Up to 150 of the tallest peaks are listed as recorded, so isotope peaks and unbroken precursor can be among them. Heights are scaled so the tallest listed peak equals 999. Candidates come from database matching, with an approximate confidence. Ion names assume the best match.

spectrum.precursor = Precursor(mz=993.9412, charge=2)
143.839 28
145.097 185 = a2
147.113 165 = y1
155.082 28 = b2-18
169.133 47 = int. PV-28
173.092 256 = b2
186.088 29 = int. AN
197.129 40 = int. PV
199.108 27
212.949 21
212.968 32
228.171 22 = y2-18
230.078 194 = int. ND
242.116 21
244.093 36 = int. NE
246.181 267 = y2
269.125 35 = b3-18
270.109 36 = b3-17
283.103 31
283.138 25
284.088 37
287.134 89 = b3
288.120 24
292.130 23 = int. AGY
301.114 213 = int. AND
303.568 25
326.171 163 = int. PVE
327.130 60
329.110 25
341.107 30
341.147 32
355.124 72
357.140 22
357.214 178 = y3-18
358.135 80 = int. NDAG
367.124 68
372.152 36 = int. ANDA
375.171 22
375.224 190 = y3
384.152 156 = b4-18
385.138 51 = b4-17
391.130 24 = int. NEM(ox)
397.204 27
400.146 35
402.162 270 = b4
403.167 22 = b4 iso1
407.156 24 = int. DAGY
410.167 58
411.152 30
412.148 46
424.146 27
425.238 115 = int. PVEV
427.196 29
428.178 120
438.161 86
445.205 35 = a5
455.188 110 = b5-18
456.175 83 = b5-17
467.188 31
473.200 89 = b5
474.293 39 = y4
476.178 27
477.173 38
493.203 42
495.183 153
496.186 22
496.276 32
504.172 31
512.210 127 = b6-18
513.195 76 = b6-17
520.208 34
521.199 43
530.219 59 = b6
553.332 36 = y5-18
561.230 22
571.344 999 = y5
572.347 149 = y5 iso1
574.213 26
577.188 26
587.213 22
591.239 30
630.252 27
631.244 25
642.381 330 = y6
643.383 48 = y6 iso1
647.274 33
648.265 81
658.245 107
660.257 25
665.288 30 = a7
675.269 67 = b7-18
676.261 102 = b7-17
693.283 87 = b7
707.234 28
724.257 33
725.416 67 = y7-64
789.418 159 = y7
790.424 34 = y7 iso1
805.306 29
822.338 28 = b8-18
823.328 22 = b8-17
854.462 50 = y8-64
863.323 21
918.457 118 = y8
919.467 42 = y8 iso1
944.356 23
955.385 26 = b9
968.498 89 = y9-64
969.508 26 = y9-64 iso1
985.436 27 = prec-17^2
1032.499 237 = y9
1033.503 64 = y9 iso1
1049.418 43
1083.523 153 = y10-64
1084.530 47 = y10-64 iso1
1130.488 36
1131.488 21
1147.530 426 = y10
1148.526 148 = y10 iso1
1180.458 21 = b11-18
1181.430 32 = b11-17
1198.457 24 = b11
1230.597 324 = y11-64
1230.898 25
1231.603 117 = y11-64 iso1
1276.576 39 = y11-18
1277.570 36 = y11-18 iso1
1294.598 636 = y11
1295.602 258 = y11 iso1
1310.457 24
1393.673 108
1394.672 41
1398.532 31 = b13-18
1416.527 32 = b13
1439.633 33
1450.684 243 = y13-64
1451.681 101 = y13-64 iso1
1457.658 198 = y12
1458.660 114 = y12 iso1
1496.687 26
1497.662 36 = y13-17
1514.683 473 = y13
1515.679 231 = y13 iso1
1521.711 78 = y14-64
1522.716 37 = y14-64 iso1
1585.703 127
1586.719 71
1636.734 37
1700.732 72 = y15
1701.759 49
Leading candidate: TANDAGYFDNEM(ox)APVEVK (near certain)
PTMs: oxidation on M12
Mass error: +0.1 ppm
Cleavages seen: 16 of 17
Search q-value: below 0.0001
Protein's organism: Bos taurus
Observed mass: 1985.868 Da

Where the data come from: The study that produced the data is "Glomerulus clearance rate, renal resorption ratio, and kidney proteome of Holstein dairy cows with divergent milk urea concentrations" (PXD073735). The sample comes from Bos taurus. Recorded for this sample: strain: German Holstein; material: kidney cortex and medulla; medium: total mixed ration, 15% crude protein. Digest: trypsin. The instrument in this experiment was Q Exactive HF.